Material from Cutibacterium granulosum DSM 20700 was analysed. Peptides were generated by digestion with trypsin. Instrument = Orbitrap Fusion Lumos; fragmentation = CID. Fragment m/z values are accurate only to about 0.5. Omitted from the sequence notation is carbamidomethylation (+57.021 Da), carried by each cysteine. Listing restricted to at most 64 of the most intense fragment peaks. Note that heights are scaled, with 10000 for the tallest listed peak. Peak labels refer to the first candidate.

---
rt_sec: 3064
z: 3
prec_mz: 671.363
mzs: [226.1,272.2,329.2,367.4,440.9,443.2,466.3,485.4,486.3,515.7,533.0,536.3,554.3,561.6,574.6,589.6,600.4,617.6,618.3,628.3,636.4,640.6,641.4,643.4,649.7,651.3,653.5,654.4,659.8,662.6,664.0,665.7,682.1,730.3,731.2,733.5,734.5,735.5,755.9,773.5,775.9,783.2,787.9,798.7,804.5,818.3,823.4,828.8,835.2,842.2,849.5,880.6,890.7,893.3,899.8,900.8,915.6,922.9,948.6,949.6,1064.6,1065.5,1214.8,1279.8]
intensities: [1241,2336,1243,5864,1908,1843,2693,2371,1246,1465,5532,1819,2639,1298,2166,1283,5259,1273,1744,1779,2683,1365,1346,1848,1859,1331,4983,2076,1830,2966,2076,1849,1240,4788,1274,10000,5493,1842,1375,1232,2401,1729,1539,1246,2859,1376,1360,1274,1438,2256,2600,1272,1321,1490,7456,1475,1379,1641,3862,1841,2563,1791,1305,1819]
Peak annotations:
- 272.2: y2
- 329.2: y3
- 466.3: y4
- 636.4: y6
- 733.5: y7
- 367.4: y7++
- 880.6: y8
- 440.9: y8++
- 1064.6: y10
- 533.0: y10++
- 589.6: y11++
- 730.3: y14++
- 798.7: y15++
- 842.2: y16++
- 899.8: y17++
- 600.4: y17+++
- 554.3: b5
- 651.3: b6
- 948.6: b9
- 1279.8: b12
- 640.6: b12++
- 536.3: b5-H2O
- 665.7: p-H2O+++
- 734.5: y7 iso1
- 949.6: b9 iso1
- 1065.5: y10 iso1
Match: TIN[+0.9840]SHPALLPSFPGIHGPR, 0.90
PTMs: deamidation on N3
Elemental formula: C92H142N26O25
Theoretical neutral mass: 2011.0639 Da
Intensity explained: 55%
Backbone bonds with an ion: 13 of 18
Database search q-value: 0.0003
Source protein: Phosphoribosylglycinamide formyltransferase (purN, U1EX13)
Organism: Cutibacterium granulosum
Observed mass: 2011.067 Da
Residues the ladder does not order: T1-I2, A7-L8, P10-S11, G14-I15, P18-R19